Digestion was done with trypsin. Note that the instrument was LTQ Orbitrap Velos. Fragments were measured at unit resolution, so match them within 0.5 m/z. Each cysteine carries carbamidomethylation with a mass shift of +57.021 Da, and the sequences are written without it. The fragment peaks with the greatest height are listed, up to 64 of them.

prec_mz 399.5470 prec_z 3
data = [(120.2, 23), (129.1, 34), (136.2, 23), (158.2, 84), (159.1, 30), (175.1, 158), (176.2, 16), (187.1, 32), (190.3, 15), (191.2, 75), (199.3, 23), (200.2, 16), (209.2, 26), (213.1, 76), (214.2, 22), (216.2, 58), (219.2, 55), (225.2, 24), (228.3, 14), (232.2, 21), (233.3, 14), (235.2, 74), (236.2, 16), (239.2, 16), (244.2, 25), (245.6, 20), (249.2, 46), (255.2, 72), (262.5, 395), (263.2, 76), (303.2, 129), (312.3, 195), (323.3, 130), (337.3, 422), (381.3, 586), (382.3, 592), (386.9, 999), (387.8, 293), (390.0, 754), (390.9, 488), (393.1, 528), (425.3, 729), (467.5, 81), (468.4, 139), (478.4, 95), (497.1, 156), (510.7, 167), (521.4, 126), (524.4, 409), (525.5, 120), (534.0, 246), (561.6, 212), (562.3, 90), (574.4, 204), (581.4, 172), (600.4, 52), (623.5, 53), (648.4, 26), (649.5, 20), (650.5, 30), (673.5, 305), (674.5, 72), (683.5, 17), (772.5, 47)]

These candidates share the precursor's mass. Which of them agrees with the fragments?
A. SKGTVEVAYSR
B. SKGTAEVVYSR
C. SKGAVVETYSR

Choice B, SKGTAEVVYSR. Compare the matched b and y ions: 8 for A, 14 for B and 9 for C.

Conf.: near certain, 99%
Identified fragments:
136.2 → imm. Y
158.2 → y1-NH3+
175.1 → y1+
199.3 → b2-NH3+
216.2 → b2+
244.2 → y2-H2O+
255.2 → b3-H2O+
303.2 → y5-H2O++
312.3 → y5++
337.3 → b7++
386.9 → b8++
425.3 → y3+
468.4 → b9++
524.4 → y4+
525.5 → y4+ 13C
574.4 → b6+
623.5 → y5+
673.5 → b7+
674.5 → b7+ 13C
772.5 → b8+